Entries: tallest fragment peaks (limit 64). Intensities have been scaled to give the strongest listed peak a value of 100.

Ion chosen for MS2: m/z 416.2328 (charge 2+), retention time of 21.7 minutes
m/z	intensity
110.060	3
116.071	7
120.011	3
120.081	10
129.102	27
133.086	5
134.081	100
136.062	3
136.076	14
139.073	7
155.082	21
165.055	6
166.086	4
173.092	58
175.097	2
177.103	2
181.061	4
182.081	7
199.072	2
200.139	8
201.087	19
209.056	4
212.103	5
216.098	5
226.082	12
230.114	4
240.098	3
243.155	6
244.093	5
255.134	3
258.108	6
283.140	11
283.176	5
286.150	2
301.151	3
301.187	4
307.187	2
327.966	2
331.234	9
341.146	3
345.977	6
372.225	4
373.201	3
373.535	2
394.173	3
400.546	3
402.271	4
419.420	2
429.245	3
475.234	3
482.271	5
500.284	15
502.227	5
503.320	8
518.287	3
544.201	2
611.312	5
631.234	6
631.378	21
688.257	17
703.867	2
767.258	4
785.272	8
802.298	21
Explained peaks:
- 173.092: a2
- 201.087: b2
- 230.114: a3
- 240.098: b3-H2O
- 243.155: y5-H2O²⁺
- 258.108: b3
- 283.176: internal-TAK-H2O
- 301.151: internal-GATA
- 301.187: internal-TAK
- 307.187: y7-H2O²⁺
- 331.234: y3
- 372.225: internal-ATAK
- 402.271: y4
- 503.320: y5
- 611.312: b7-H2O
- 631.378: y7
Ranking:
1. AEGATAKAI: 0.99
Mods: none
Calculated monoisotopic mass: 830.4498 Da
Mass error: +1.5 ppm
Share of listed intensity explained: 29%
Backbone bonds with an ion: 5 of 8
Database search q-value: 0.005
Source protein: Microtubule-associated serine/threonine-protein kinase 2 (MAST2, Q6P0Q8)
Location: 1010-1018
Species: Homo sapiens
Neutral mass: 830.451 Da
Residues the ladder does not order: A1-E2, K7-I9

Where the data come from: Material from Homo sapiens was analysed. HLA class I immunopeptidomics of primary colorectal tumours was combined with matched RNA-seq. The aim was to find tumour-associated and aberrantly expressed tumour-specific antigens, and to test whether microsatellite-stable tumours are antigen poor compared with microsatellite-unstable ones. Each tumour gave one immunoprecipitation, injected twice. The sample: material: primary tumor tissue (sigmoid colon); clinical group: colon adenocarcinoma; extract: HLA class I peptides (W6/32 immunoprecipitation). Undigested sample; no protease applied. Which instrument? Orbitrap Ascend.